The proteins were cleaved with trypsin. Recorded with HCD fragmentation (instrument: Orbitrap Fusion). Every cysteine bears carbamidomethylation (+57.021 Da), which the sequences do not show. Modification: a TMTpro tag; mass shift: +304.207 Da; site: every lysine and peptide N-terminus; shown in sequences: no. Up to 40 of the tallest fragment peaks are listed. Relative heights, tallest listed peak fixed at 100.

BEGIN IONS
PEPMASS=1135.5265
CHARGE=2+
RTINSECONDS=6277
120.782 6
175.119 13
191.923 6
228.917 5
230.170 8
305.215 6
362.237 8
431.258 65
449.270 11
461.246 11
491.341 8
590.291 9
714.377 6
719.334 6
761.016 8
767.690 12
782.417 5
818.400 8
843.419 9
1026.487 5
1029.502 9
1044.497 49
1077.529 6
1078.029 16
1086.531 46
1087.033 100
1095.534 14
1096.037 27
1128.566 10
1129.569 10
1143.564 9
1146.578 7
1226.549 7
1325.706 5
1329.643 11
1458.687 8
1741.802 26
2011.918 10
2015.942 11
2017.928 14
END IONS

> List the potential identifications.
GS[+79.9663]PGEEWVPEVEEASQR (0.99)

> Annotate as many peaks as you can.
| m/z | ion |
|---|---|
| 175.119 | y1 |
| 305.215 | intact tag |
| 362.237 | b1 |
| 431.258 | b2-H3PO4 |
| 461.246 | y4 |
| 590.291 | y5 |
| 714.377 | b5-H3PO4 |
| 719.334 | y6 |
| 818.400 | y7 |
| 843.419 | b6-H3PO4 |
| 1026.487 | y9-H2O |
| 1029.502 | b7-H3PO4 |
| 1044.497 | y9 |
| 1086.531 | prec-H3PO4(2+) |
| 1087.033 | prec-H3PO4(2+) 13C |
| 1128.566 | b8-H3PO4 |
| 1129.569 | b8-H3PO4 13C |
| 1143.564 | y10 |
| 1226.549 | b8 |
| 1329.643 | y11 |
| 1458.687 | y12 |
| 1741.802 | y15 |

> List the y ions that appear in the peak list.
y1, y4, y5, y6, y7, y9, y10, y11, y12 and y15.

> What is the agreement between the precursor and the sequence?
The theoretical value, m/z 1135.5185, yields a relative error of +7.0 ppm.